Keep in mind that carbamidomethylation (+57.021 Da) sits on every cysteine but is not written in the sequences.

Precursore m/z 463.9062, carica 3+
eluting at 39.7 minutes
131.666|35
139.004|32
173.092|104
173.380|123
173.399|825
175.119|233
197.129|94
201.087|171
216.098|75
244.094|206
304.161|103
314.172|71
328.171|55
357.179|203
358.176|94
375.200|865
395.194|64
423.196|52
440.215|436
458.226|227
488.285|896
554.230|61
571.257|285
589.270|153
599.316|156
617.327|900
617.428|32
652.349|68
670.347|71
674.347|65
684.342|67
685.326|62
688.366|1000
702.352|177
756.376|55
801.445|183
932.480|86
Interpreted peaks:
  175.119 y1
  304.161 y2
  375.200 y3
  488.285 y4
  617.327 y5
  688.366 y6
  801.445 y7
  932.480 y8
  244.094 b2
  357.179 b3
  458.226 b4
  589.270 b5
  702.352 b6
  358.176 y3-NH3
  599.316 y5-H2O
  670.347 y6-H2O
  440.215 b4-H2O
  571.257 b5-H2O
  684.342 b6-H2O
  685.326 b6-NH3
  216.098 a2
  173.092 internal AE-CO
  201.087 internal AE
  314.172 internal IAE
Candidate: NELTMIAEIAER, confident, 99%
Elemental formula: C58H100N16O21S; Calculated mass: 1388.6970 Da; Precursor error: -0.1 ppm; Matched intensity: 81%; Bonds covered: 10 of 11; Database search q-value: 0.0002; Protein match: cysteine-S-conjugate beta-lyase (patB, A0A0D8FX10); Organism: Ferrimicrobium acidiphilum; Measured neutral mass: 1388.697 Da; Stretches of unproven order: N1-E2

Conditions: Species sampled: Ferrimicrobium acidiphilum DSM 19497. The sample: run type: fraction series; strain: DSM 19497; material: cells; fraction: basic reverse phase fraction 07. Peptides were produced with trypsin as the protease. Instrument: Orbitrap Fusion (fragmentation by HCD).